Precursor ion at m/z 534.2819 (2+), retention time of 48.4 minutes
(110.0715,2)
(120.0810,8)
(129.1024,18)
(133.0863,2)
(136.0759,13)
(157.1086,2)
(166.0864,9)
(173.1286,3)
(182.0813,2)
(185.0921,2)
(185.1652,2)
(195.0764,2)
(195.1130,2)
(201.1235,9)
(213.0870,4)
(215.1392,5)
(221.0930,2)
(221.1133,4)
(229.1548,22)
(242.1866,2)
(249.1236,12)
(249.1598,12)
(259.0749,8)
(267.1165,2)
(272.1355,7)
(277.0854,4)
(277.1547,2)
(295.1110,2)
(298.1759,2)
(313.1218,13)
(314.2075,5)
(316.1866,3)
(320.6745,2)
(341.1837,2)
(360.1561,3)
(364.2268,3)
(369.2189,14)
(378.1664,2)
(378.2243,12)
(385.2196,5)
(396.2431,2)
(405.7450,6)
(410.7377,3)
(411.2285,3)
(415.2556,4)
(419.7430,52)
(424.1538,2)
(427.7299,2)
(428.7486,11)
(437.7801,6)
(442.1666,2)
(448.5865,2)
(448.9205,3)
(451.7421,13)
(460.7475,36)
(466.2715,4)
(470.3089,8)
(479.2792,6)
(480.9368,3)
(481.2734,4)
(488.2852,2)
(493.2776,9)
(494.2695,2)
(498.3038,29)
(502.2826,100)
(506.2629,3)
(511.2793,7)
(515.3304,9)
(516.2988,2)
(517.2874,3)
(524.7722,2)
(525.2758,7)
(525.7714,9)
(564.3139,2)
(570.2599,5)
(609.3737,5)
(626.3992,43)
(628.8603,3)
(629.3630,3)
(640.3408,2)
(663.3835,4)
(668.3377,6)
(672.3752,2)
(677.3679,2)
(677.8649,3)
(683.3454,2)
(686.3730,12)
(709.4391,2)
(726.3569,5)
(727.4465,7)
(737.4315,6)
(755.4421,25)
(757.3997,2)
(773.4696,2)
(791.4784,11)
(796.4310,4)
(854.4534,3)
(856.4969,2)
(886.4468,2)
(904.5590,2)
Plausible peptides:
1) RDILKEM[Oxidation]F - 0.99
Mods: oxidation on M7 | Chemical formula: C47H78N12O14S | Calculated mass: 1066.5481 Da | Backbone bonds with an ion: 6 of 7 | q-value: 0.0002 | Protein: Lamina-associated polypeptide 2, isoforms beta/gamma (TMPO, P42167) | Organism: Homo sapiens | Order not shown by the fragments: R1-D2
Fragment matches: 166.0864 [y(1)+]; 313.1218 [y(2)+]; 442.1666 [y(3)+]; 570.2599 [y(4)+]; 683.3454 [y(5)+]; 796.4310 [y(6)+]; 272.1355 [b(2)+]; 385.2196 [b(3)+]; 498.3038 [b(4)+]; 626.3992 [b(5)+]; 755.4421 [b(6)+]; 378.2243 [b(6)++]; 451.7421 [b(7)++]; 249.1236 [y(2)-CH4SO+]; 295.1110 [y(2)-H2O+]; 378.1664 [y(3)-CH4SO+]; 424.1538 [y(3)-H2O+]; 506.2629 [y(4)-CH4SO+]; 481.2734 [b(4)-NH3+]; 609.3737 [b(5)-NH3+]; 737.4315 [b(6)-H2O+]; 369.2189 [b(6)-H2O++]; 470.3089 [a(4)+]; 727.4465 [a(6)+]; 502.2826 [parent-CH4SO++]; 525.2758 [parent-H2O++]; 525.7714 [parent-NH3++]; 120.0810 [imm. F]
Probably co-isolated: YLKVKGNVF, 2+, precursor 534.32. Ions: 277.1547 [b(2)+]; 564.3139 [y(5)+]; 663.3835 [y(6)+]; 791.4784 [y(7)+]; 904.5590 [y(8)+]

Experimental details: The sample is from Homo sapiens. Recorded for this sample: extract: HLA-I bound peptides (immunoprecipitation). These peptides were analyzed without prior protease digestion. The mass spectrometer used was Orbitrap Fusion Lumos, with HCD as the fragmentation method.